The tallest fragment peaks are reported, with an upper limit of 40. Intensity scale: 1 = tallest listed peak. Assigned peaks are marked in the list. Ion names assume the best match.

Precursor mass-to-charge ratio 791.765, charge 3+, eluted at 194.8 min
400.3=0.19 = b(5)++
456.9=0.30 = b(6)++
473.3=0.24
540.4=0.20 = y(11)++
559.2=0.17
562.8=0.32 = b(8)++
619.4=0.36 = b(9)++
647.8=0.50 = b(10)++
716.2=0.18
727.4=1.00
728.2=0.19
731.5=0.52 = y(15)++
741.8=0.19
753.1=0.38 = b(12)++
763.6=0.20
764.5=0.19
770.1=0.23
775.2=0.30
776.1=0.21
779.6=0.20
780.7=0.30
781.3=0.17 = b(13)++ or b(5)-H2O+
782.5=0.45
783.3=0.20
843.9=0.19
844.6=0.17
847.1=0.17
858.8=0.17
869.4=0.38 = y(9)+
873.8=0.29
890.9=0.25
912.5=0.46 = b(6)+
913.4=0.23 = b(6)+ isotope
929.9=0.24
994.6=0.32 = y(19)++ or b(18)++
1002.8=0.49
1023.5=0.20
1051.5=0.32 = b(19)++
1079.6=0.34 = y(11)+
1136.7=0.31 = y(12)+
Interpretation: (tmt)-GVHFELPDLGPIGANGLANPR, probability 99%
Chemical formula: C104[13C]4H170N29[15N]O30
Monoisotopic mass: 2372.2804 Da

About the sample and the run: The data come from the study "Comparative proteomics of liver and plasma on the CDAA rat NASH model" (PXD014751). The sample is from Rattus norvegicus. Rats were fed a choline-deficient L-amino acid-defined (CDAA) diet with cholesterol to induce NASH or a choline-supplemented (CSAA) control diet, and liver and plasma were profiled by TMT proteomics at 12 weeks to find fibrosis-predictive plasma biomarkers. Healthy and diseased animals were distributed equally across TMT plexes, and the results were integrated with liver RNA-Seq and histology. Recorded for this sample: strain: Han Wistar (RjHan:WI); time: 12 weeks on diet; diet: CDAA and CSAA animals mixed in one TMT plex. Peptides were produced with trypsin as the protease. Acquisition: CID on Orbitrap Fusion Lumos. Low-resolution MS/MS; allow 0.5 m/z on fragment masses.